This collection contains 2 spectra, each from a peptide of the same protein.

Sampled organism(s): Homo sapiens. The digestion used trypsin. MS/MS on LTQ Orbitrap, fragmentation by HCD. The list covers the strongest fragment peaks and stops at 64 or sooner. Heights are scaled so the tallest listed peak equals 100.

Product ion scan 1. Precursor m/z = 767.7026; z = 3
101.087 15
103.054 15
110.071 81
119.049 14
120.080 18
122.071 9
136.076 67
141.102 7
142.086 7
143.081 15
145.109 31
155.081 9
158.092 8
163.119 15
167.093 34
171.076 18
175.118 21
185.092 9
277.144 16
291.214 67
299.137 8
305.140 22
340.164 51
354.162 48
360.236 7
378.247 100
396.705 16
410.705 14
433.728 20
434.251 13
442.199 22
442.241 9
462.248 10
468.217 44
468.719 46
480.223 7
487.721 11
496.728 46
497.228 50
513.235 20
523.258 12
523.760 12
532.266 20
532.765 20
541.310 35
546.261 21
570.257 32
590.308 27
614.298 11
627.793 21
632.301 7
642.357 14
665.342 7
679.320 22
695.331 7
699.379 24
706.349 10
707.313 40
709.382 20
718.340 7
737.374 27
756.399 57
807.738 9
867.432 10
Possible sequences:
  [iTRAQ4plex]-C[Carbamidomethyl]HAGHLN[Deamidated]GVYYQGGTYSK[iTRAQ4plex] (high, 99%)
Peaks accounted for: 291.21 y_1, 378.25 y_2, 541.31 y_3, 642.36 y_4, 699.38 y_5, 756.40 y_6, 305.14 b_1, 442.20 b_2, 513.24 b_3, 570.26 b_4, 707.31 b_5, 354.16 b_5++, 410.71 b_6++, 468.22 b_7++, 496.73 b_8++, 546.26 b_9++, 627.79 b_10++, 360.24 y_2-H2O, 867.43 y_7-NH3, 433.73 y_7-H2O++, 487.72 b_8-H2O++, 277.14 a_1, 679.32 a_5, 110.07 immonium H, 136.08 immonium Y, 145.11 cleaved tag, 468.72 b_7++ iso1, 497.23 b_8++ iso1

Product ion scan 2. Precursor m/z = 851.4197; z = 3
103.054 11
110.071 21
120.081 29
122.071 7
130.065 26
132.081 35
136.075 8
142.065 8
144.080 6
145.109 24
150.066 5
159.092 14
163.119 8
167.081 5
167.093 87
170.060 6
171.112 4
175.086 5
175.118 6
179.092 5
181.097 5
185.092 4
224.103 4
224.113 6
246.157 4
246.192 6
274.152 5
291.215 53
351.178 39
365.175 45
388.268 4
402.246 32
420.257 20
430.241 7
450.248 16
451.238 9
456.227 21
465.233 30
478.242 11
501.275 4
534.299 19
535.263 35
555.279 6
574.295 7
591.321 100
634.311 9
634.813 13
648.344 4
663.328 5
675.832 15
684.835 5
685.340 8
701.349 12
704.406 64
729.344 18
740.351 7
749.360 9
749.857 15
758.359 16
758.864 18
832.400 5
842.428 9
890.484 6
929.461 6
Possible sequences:
  [iTRAQ4plex]-EGFGH[Carbamidomethyl]LSPTGTTEFWLGNEK[iTRAQ4plex] (fairly high, 90%)
Peaks accounted for: 291.22 y_1, 420.26 y_2, 534.30 y_3, 591.32 y_4, 704.41 y_5, 890.48 y_6, 274.15 b_1, 478.24 b_3, 535.26 b_4, 729.34 b_5, 365.18 b_5++, 842.43 b_6, 929.46 b_7, 465.23 b_7++, 758.36 b_13++, 402.25 y_2-H2O, 574.30 y_4-NH3, 456.23 b_7-H2O++, 555.28 b_9-H2O++, 634.31 b_11-H2O++, 684.84 b_12-H2O++, 749.36 b_13-H2O++, 246.16 a_1, 450.25 a_3, 701.35 a_5, 167.08 int. SP-H2O, 171.11 int. LG, 185.09 int. SP, 110.07 immonium H, 120.08 immonium F, 159.09 immonium W, 145.11 cleaved tag, 634.81 b_11-H2O++ iso1, 685.34 b_12-H2O++ iso1, 749.86 b_13-H2O++ iso1, 758.86 b_13++ iso1

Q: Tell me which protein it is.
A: Fibrinogen gamma chain (FGG, P02679).

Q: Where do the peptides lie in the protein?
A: EGFGHLSPTGTTEFWLGNEK (239-258), CHAGHLNGVYYQGGTYSK (365-382).

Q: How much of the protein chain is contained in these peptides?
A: 38 of the 453 residues, or 8%.